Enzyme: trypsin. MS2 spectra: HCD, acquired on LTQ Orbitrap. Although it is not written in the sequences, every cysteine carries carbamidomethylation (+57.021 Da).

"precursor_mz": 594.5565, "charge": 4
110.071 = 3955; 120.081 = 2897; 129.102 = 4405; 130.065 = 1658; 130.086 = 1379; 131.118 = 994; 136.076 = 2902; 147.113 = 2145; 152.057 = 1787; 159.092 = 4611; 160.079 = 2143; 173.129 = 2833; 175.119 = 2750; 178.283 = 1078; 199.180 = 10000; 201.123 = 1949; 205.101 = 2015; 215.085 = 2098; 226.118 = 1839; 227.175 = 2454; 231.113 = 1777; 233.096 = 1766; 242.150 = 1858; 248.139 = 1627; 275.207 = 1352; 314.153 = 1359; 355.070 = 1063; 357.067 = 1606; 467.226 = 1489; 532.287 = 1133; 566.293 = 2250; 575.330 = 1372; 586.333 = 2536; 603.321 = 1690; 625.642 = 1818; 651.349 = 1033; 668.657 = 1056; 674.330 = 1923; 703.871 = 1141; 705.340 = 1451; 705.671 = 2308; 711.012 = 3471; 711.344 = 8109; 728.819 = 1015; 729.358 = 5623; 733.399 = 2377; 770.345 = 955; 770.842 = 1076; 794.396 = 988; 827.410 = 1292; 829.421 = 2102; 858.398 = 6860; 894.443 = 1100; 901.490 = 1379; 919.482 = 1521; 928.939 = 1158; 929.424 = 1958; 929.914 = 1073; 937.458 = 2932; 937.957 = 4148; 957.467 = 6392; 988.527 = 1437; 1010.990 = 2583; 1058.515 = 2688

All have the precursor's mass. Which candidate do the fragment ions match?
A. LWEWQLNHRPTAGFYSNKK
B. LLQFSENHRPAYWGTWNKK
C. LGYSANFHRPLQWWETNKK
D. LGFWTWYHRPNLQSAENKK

The answer is B. Matching the b and y ions to the spectrum gives 2 for A, 11 for B, 2 for C and 2 for D.

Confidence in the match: almost certain, 99%
Annotation: {"147.11": "y1", "275.21": "y2", "575.33": "y4", "733.40": "y6", "919.48": "y7", "703.87": "y11^2", "829.42": "y13^2", "937.46": "y15^2", "1010.99": "y16^2", "674.33": "y16^3", "227.18": "b2", "129.10": "y1-H2O", "130.09": "y1-NH3", "928.94": "y15-NH3^2", "199.18": "a2", "110.07": "Imm-H", "120.08": "Imm-F", "136.08": "Imm-Y", "159.09": "Imm-W", "937.96": "y15^2 13C"}